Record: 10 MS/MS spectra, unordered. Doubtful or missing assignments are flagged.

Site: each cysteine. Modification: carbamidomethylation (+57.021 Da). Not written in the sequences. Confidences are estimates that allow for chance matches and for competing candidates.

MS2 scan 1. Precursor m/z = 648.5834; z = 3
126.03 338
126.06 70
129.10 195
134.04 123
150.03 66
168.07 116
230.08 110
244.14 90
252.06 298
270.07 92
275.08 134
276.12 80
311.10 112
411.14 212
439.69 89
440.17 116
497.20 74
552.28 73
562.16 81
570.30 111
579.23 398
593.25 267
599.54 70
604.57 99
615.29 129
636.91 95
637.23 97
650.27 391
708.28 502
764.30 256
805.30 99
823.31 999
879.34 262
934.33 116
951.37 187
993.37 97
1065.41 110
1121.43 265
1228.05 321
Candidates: {"SRS(+79.97)PAANDNQDDSRDTD": "confident"}
Modified residues: phosphorylation on S3
What each peak is:
126.03 338 none
126.06 70 none
129.10 195 none
134.04 123 y1
150.03 66 none
168.07 116 none
230.08 110 int. ND
244.14 90 b2
252.06 298 none
270.07 92 none
275.08 134 none
276.12 80 none
311.10 112 none
411.14 212 b3
439.69 89 none
440.17 116 b8^2+
497.20 74 b9^2+
552.28 73 none
562.16 81 none
570.30 111 none
579.23 398 b5
593.25 267 y5
599.54 70 none
604.57 99 none
615.29 129 none
636.91 95 none
637.23 97 none
650.27 391 b6
708.28 502 y6
764.30 256 b7
805.30 99 y7-H2O
823.31 999 y7
879.34 262 b8
934.33 116 y8-NH3
951.37 187 y8
993.37 97 none
1065.41 110 y9
1121.43 265 b10
1228.05 321 none

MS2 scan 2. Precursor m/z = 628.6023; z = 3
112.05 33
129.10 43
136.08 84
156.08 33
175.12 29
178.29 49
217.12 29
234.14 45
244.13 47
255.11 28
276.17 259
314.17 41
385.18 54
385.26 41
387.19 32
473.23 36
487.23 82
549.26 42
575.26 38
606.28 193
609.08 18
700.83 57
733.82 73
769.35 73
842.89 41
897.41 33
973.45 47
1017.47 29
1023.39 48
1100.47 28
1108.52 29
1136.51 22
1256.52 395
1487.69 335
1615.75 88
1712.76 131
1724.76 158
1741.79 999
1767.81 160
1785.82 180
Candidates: {"TS(+79.97)QSSRPYGAYGSADTR": "leaning", "TSQS(+79.97)SRPYGAYGSADTR": "doubtful", "T(+79.97)SQSSRPYGAYGSADTR": "doubtful"}
Positional isomers that this scan does not fully resolve.
What each peak is, taking the likeliest candidate:
112.05 33 none
129.10 43 none
136.08 84 Imm-Y
156.08 33 none
175.12 29 y1
178.29 49 none
217.12 29 none
234.14 45 none
244.13 47 none
255.11 28 none
276.17 259 y2
314.17 41 none
385.18 54 y7^2+
385.26 41 none
387.19 32 none
473.23 36 none
487.23 82 none
549.26 42 y5
575.26 38 none
606.28 193 y6
609.08 18 none
700.83 57 y13^2+
733.82 73 none
769.35 73 y7
842.89 41 y16-H3PO4^2+
897.41 33 y9
973.45 47 none
1017.47 29 b10-H3PO4
1023.39 48 none
1100.47 28 none
1108.52 29 none
1136.51 22 none
1256.52 395 none
1487.69 335 y14
1615.75 88 y15
1712.76 131 none
1724.76 158 none
1741.79 999 none
1767.81 160 none
1785.82 180 none

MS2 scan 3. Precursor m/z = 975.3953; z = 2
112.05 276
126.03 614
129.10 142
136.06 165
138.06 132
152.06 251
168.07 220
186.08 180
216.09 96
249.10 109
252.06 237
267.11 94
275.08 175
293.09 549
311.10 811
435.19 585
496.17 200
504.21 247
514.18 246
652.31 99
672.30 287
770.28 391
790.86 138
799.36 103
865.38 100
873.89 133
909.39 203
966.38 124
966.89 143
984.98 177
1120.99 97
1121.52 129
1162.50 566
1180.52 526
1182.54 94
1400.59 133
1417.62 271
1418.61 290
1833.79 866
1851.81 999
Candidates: {"EHKQEWNNNPAS(+79.97)PTMS": "fairly confident"}
Modified residues: phosphorylation on S12
What each peak is:
112.05 276 none
126.03 614 none
129.10 142 none
136.06 165 none
138.06 132 none
152.06 251 none
168.07 220 none
186.08 180 none
216.09 96 none
249.10 109 b2-H2O
252.06 237 none
267.11 94 b2
275.08 175 none
293.09 549 none
311.10 811 none
435.19 585 y4
496.17 200 none
504.21 247 y5-H3PO4
514.18 246 none
652.31 99 b5
672.30 287 y7-H3PO4
770.28 391 y7
790.86 138 none
799.36 103 none
865.38 100 none
873.89 133 b15-H3PO4^2+
909.39 203 none
966.38 124 none
966.89 143 prec-NH3^2+
984.98 177 none
1120.99 97 none
1121.52 129 none
1162.50 566 b9-H2O
1180.52 526 b9
1182.54 94 none
1400.59 133 none
1417.62 271 b12-H3PO4
1418.61 290 b12-H3PO4 isotope
1833.79 866 none
1851.81 999 none

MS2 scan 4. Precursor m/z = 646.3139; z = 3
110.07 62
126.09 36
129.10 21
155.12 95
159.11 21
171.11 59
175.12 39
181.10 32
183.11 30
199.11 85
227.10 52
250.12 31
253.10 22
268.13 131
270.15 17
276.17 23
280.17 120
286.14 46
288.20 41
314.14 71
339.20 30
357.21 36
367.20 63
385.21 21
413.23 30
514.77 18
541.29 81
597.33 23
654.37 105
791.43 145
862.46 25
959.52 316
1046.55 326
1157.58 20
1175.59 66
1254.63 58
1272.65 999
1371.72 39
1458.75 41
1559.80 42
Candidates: {"S(+79.97)LPTSVPESPAHLQHTR": "confident"}
Modified residues: phosphorylation on S1
What each peak is:
110.07 62 Imm-H
126.09 36 none
129.10 21 none
155.12 95 none
159.11 21 none
171.11 59 int. PT-CO
175.12 39 y1
181.10 32 int. PT-H2O
183.11 30 b2-H3PO4
199.11 85 int. PT
227.10 52 int. PE
250.12 31 none
253.10 22 a2
268.13 131 int. PTS-H2O
270.15 17 none
276.17 23 y2
280.17 120 b3-H3PO4
286.14 46 int. PTS
288.20 41 none
314.14 71 int. PES
339.20 30 none
357.21 36 none
367.20 63 none
385.21 21 int. PTSV
413.23 30 y3
514.77 18 y9-H2O^2+
541.29 81 y4
597.33 23 none
654.37 105 y5
791.43 145 y6
862.46 25 y7
959.52 316 y8
1046.55 326 y9
1157.58 20 y10-H2O
1175.59 66 y10
1254.63 58 y11-H2O
1272.65 999 y11
1371.72 39 y12
1458.75 41 y13
1559.80 42 y14

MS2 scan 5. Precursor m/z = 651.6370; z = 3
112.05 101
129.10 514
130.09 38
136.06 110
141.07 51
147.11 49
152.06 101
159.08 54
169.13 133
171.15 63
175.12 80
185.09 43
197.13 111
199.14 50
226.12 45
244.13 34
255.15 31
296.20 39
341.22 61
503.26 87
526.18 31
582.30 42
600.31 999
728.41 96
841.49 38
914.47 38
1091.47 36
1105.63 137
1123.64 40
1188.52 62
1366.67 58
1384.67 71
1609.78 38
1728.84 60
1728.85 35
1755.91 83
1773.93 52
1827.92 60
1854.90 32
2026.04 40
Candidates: {"INDKS(+79.97)SEEELKPSGSPR": "tentative", "INDKSS(+79.97)EEELKPSGSPR": "tentative"}
Positional isomers that this scan does not fully resolve.
What each peak is, taking the likeliest candidate:
112.05 101 none
129.10 514 none
130.09 38 none
136.06 110 none
141.07 51 none
147.11 49 none
152.06 101 none
159.08 54 none
169.13 133 none
171.15 63 none
175.12 80 y1
185.09 43 none
197.13 111 none
199.14 50 none
226.12 45 none
244.13 34 none
255.15 31 y2-NH3
296.20 39 none
341.22 61 none
503.26 87 y5
526.18 31 none
582.30 42 y6-H2O
600.31 999 y6
728.41 96 y7
841.49 38 y8
914.47 38 none
1091.47 36 none
1105.63 137 none
1123.64 40 none
1188.52 62 none
1366.67 58 none
1384.67 71 y13-H3PO4
1609.78 38 none
1728.84 60 none
1728.85 35 none
1755.91 83 none
1773.93 52 none
1827.92 60 none
1854.90 32 none
2026.04 40 none

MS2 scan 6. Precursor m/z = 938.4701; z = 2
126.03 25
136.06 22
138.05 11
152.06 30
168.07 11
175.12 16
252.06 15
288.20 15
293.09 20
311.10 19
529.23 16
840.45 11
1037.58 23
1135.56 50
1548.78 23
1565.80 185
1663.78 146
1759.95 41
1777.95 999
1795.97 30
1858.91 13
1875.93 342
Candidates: {"VLPSSQEPGELRQS(+79.97)LR": "fairly confident"}
Modified residues: phosphorylation on S14
What each peak is:
126.03 25 none
136.06 22 none
138.05 11 none
152.06 30 none
168.07 11 none
175.12 16 y1
252.06 15 none
288.20 15 y2
293.09 20 none
311.10 19 none
529.23 16 int. PSSQE
840.45 11 none
1037.58 23 y9-H3PO4
1135.56 50 y9
1548.78 23 none
1565.80 185 y14-H3PO4
1663.78 146 y14
1759.95 41 none
1777.95 999 none
1795.97 30 none
1858.91 13 none
1875.93 342 prec

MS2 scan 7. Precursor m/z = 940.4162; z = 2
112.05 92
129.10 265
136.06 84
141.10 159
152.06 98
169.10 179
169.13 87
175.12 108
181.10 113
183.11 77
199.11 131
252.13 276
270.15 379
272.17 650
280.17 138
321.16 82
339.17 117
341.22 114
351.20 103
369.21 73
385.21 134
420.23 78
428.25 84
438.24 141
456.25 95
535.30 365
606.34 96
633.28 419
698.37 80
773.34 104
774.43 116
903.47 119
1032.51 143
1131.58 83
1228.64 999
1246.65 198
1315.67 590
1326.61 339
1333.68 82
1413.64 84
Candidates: {"APTVSPVEEVS(+79.97)APPS(+79.97)PR": "fairly confident"}
Modified residues: phosphorylation on S11 and phosphorylation on S15
What each peak is:
112.05 92 none
129.10 265 none
136.06 84 none
141.10 159 a2
152.06 98 none
169.10 179 b2
169.13 87 none
175.12 108 y1
181.10 113 int. PT-H2O
183.11 77 none
199.11 131 int. PT
252.13 276 b3-H2O
270.15 379 b3
272.17 650 y2
280.17 138 none
321.16 82 none
339.17 117 none
341.22 114 a4
351.20 103 b4-H2O
369.21 73 b4
385.21 134 int. PTVS
420.23 78 none
428.25 84 a5
438.24 141 b5-H2O
456.25 95 b5
535.30 365 none
606.34 96 y6-H3PO4
633.28 419 y5
698.37 80 none
773.34 104 y7-H3PO4
774.43 116 none
903.47 119 none
1032.51 143 none
1131.58 83 none
1228.64 999 none
1246.65 198 none
1315.67 590 none
1326.61 339 b13-H2O
1333.68 82 none
1413.64 84 y13-H3PO4

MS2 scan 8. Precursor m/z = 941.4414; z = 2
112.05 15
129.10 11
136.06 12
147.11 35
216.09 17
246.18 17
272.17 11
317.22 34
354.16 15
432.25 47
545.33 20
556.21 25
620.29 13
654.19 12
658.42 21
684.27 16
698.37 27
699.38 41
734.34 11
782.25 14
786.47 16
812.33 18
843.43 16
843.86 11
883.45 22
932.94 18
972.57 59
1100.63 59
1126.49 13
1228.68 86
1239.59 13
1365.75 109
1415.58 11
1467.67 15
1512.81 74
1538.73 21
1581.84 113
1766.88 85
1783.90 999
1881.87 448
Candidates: {"S(+79.97)DSFHQQSVQLLDAVK": "leaning", "SDS(+79.97)FHQQSVQLLDAVK": "doubtful"}
Positional isomers that this scan does not fully resolve.
What each peak is, taking the likeliest candidate:
112.05 15 none
129.10 11 y1-H2O
136.06 12 none
147.11 35 y1
216.09 17 none
246.18 17 y2
272.17 11 none
317.22 34 y3
354.16 15 none
432.25 47 y4
545.33 20 y5
556.21 25 b5-H3PO4
620.29 13 b11-H3PO4^2+
654.19 12 b5
658.42 21 y6
684.27 16 b6-H3PO4
698.37 27 none
699.38 41 none
734.34 11 b13-H3PO4^2+
782.25 14 b6
786.47 16 y7
812.33 18 b7-H3PO4
843.43 16 none
843.86 11 none
883.45 22 none
932.94 18 none
972.57 59 y9
1100.63 59 y10
1126.49 13 b10-H3PO4
1228.68 86 y11
1239.59 13 none
1365.75 109 y12
1415.58 11 none
1467.67 15 b13-H3PO4
1512.81 74 y13
1538.73 21 b14-H3PO4
1581.84 113 y14-H2O
1766.88 85 none
1783.90 999 none
1881.87 448 prec

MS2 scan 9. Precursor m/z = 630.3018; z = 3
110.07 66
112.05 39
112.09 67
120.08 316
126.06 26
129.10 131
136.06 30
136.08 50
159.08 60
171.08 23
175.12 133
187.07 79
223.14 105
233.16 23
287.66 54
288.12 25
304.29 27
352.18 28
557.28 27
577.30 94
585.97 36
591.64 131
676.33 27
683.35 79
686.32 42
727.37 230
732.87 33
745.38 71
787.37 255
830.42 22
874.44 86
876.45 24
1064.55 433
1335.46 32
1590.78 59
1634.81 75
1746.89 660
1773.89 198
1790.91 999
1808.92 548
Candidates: {"RTS(+79.97)LTADFITEENRR": "leaning", "RT(+79.97)SLTADFITEENRR": "doubtful"}
Positional isomers that this scan does not fully resolve.
What each peak is, taking the likeliest candidate:
110.07 66 none
112.05 39 none
112.09 67 Imm-R-NH3
120.08 316 Imm-F
126.06 26 none
129.10 131 none
136.06 30 none
136.08 50 none
159.08 60 none
171.08 23 none
175.12 133 y1
187.07 79 none
223.14 105 y3^2+
233.16 23 none
287.66 54 y4^2+
288.12 25 int. TAD
304.29 27 none
352.18 28 y5^2+
557.28 27 y4-NH3
577.30 94 none
585.97 36 none
591.64 131 none
676.33 27 y11^2+
683.35 79 none
686.32 42 y5-NH3
727.37 230 b7-H3PO4
732.87 33 y12^2+
745.38 71 none
787.37 255 y6-NH3
830.42 22 none
874.44 86 b8-H3PO4
876.45 24 none
1064.55 433 y8
1335.46 32 none
1590.78 59 none
1634.81 75 y14-H3PO4
1746.89 660 none
1773.89 198 none
1790.91 999 none
1808.92 548 none

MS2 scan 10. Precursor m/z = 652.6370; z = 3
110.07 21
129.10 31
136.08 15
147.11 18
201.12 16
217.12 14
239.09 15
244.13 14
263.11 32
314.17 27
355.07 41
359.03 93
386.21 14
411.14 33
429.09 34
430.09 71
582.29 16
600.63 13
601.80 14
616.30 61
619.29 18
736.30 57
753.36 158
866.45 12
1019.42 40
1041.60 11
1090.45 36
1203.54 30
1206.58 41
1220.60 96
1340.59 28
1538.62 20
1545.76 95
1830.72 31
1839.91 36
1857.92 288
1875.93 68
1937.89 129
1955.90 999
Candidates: {"SRS(+79.97)PLDGPEAIHTENRP": "fairly confident", "S(+79.97)RSPLDGPEAIHTENRP": "doubtful"}
Positional isomers that this scan does not fully resolve.
Modified residues: phosphorylation on S3
What each peak is, taking the likeliest candidate:
110.07 21 Imm-H
129.10 31 none
136.08 15 none
147.11 18 none
201.12 16 none
217.12 14 none
239.09 15 none
244.13 14 none
263.11 32 none
314.17 27 int. EAI
355.07 41 none
359.03 93 none
386.21 14 y3
411.14 33 b3
429.09 34 none
430.09 71 none
582.29 16 y10^2+
600.63 13 none
601.80 14 y11-H2O^2+
616.30 61 y5
619.29 18 none
736.30 57 b6
753.36 158 y6
866.45 12 y7
1019.42 40 b9
1041.60 11 none
1090.45 36 b10
1203.54 30 b11
1206.58 41 none
1220.60 96 y11
1340.59 28 b12
1538.62 20 none
1545.76 95 y14
1830.72 31 none
1839.91 36 none
1857.92 288 none
1875.93 68 none
1937.89 129 none
1955.90 999 prec

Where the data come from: The specimen is from Exaiptasia diaphana. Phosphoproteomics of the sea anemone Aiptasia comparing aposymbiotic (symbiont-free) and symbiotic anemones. Digest: trypsin. Note that fragments of known charge are reported as if singly charged.